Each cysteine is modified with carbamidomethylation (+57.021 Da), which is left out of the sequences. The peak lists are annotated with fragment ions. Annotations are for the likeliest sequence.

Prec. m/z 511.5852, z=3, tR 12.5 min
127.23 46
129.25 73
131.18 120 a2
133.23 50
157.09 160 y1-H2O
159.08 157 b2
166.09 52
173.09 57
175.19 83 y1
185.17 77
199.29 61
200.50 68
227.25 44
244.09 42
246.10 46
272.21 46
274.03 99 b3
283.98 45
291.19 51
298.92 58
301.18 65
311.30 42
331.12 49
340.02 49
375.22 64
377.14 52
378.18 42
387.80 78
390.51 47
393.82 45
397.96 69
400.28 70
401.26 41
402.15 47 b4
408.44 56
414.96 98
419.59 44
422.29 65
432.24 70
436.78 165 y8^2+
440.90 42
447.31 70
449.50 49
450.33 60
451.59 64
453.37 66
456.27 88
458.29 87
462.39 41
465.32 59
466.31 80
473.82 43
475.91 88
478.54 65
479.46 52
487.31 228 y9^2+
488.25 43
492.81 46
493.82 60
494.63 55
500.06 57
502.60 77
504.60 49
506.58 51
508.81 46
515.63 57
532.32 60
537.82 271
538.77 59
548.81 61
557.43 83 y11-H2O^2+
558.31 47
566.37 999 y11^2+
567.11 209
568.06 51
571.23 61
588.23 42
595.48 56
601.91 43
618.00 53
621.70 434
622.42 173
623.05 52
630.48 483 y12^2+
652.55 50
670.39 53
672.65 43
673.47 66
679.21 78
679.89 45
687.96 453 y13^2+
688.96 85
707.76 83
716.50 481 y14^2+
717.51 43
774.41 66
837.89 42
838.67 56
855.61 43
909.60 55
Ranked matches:
* TGDQGTTGLANGERR, very high
Modified residues: none
Elemental formula: C59H101N23O25
Monoisotopic mass: 1531.7339 Da
Precursor error: -0.1 ppm
Bonds covered: 7 of 14
Precursor neutral mass: 1531.734 Da
Order not shown by the fragments: G5-T6, G8-R14

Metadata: Source organism: Methylorubrum extorquens PA1. For digestion, trypsin was used. MS/MS on Orbitrap Fusion, fragmentation by HCD. The fragment scans are low resolution (about ±0.5 m/z).